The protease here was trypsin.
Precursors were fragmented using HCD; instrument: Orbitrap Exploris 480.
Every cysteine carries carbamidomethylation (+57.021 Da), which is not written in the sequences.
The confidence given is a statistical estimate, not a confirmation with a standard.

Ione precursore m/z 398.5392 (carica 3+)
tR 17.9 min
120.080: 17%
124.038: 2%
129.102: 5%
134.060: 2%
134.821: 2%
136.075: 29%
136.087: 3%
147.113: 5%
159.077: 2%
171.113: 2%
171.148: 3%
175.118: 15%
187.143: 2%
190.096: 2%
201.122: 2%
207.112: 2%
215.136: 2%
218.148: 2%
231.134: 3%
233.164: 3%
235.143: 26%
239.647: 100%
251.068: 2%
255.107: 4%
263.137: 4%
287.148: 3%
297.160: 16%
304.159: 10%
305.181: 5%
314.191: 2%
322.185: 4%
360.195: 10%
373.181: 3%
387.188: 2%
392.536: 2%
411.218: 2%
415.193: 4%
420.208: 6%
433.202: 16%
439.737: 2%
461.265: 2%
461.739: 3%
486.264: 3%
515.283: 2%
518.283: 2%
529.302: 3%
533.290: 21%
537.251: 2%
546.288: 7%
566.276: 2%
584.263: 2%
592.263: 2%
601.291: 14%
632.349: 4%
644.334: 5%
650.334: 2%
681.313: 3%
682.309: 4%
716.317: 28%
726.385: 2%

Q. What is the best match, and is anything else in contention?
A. DRTLDDFRR (very high)

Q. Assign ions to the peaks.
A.
175.118  y1 +R
239.647  y3²⁺ +FR
297.160  y4²⁺ +D
411.218  y6²⁺ +LD
461.739  y7²⁺ +T
360.195  y8³⁺ +R
373.181  b3 +DRT
486.264  b4 +L
601.291  b5 +D
716.317  b6 +D
314.191  y2-NH3
461.265  y3-NH3
231.134  y3-NH3²⁺
255.107  b2-NH3
584.263  b5-NH3
392.536  precursor-H2O³⁺
187.143  internal TL-CO
215.136  internal TL
120.080  Imm-F